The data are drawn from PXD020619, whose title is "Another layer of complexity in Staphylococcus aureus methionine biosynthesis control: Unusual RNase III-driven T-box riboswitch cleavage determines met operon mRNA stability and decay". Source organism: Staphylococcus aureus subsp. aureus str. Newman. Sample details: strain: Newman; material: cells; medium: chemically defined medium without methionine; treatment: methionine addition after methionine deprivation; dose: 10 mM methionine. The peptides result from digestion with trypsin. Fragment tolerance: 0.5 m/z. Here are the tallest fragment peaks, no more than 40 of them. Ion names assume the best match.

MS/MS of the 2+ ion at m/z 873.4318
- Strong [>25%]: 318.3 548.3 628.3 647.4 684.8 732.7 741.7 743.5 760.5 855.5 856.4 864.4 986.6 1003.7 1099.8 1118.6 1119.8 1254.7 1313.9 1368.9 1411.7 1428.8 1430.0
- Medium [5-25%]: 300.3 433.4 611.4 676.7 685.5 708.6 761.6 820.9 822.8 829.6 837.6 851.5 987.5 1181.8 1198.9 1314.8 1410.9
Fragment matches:
318.3,y2
433.4,y3
548.3,y4
647.4,y5
760.5,y6
1003.7,y8
1118.6,y9
1254.7,y10
1368.9,y11
684.8,y11++
741.7,y12++
743.5,b6
986.6,b8
1099.8,b9
1313.9,b11
1428.8,b12
300.3,y2-H2O
732.7,y12-H2O++
611.4,b5-NH3
1181.8,b10-NH3
1410.9,b12-H2O
1411.7,b12-NH3
628.3,b5 or y10++
864.4,p-H2O++
761.6,y6 M+1
987.5,b8 M+1
1119.8,y9 M+1
1314.8,b11 M+1
1430.0,b12 M+1
Assignment: TYINK[+8.0142]DQDIVDDYK[+8.0142]
P(correct): 99%
Modified residues: a heavy SILAC label on K5 and a heavy SILAC label on K14
Elemental formula: C64[13C]12H116N14[15N]4O28
Calculated monoisotopic mass: 1744.8490 Da
Precursor mass error: +0.0 ppm
Explained intensity: 80%
Backbone bonds with an ion: 10 of 13
From protein: GTP cyclohydrolase FolE2 (folE2, A6QEL9)
Residues: 198-211
Species: Staphylococcus aureus